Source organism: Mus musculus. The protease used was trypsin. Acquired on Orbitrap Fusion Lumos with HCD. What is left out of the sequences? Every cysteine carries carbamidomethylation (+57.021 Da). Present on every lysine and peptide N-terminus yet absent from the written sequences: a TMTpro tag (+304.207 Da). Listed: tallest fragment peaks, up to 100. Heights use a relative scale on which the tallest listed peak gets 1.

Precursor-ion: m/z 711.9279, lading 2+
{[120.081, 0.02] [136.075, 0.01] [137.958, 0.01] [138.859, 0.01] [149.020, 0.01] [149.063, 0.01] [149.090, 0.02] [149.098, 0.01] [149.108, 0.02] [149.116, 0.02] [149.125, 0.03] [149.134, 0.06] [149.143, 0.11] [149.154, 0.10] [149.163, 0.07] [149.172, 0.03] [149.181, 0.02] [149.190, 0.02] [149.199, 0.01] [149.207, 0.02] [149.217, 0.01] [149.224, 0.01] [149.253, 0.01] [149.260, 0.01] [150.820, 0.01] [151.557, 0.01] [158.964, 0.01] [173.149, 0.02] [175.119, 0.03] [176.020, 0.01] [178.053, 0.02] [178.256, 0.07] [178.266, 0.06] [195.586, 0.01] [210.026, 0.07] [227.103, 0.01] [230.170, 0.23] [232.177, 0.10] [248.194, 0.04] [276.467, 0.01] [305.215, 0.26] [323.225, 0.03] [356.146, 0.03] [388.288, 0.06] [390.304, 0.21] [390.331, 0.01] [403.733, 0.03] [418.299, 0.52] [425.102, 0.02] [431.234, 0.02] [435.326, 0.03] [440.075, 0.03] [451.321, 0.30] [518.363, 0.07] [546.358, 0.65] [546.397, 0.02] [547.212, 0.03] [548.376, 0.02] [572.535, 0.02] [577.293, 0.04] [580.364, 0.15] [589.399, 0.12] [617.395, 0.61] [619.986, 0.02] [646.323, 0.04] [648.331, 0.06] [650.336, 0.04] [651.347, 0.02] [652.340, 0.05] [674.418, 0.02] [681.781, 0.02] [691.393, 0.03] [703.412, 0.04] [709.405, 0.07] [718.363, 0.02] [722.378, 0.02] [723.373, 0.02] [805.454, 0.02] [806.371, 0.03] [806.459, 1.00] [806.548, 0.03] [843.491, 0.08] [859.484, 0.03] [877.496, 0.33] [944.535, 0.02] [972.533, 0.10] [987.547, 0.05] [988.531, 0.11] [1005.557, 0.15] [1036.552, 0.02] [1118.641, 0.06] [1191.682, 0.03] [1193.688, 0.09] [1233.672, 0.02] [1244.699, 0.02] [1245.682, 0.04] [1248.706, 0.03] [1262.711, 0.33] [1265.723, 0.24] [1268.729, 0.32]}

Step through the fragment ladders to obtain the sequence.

Precursor neutral mass is 1421.841 Da (m/z 711.9279, charge state 2+).

y-ion series, C-terminus onward, starting at 19.018 (water plus a proton):
y1 451.321: +432.303 = K(+304.21)
y2 580.364: +129.043 = E
y3 709.405: +129.041 = E
y4 806.459: +97.054 = P
y5 877.496: +71.037 = A
y6 1005.557: +128.061 = Q
Remainder from the last y ion to MH+: 417.29 = L/I with the terminal +304.21

b ions, from the N-terminus, starting at a proton (1.007):
b1 418.299: +417.292 = L/I with the terminal +304.21
b2 546.358: +128.059 = Q
b3 617.395: +71.037 = A
b5 843.491: +226.096 = possibly E + P (order not shown)
b6 972.533: +129.042 = E
Beyond the last b ion, up to the whole peptide (MH+, less water): 432.30 = K(+304.21)

Spectrum assigned to LQAPEEK (calc. 1421.838 Da). Note that the steps do not separate L from I.

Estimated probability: 0.99
Peaks accounted for:
806.459	y4+
546.358	b2+
617.395	b3+
418.299	b1+
877.496	y5+
451.321	y1+
305.215	intact tag
390.304	a1+
580.364	y2+
1005.557	y6+
589.399	a3+
988.531	y6-NH3+
972.533	b6+
843.491	b5+
709.405	y3+
518.363	a2+
987.547	y6-H2O+
703.412	precursor-NH3++
691.393	y3-H2O+
403.733	y4++
859.484	y5-H2O+
356.146	int PEE
944.535	a6+
227.103	int PE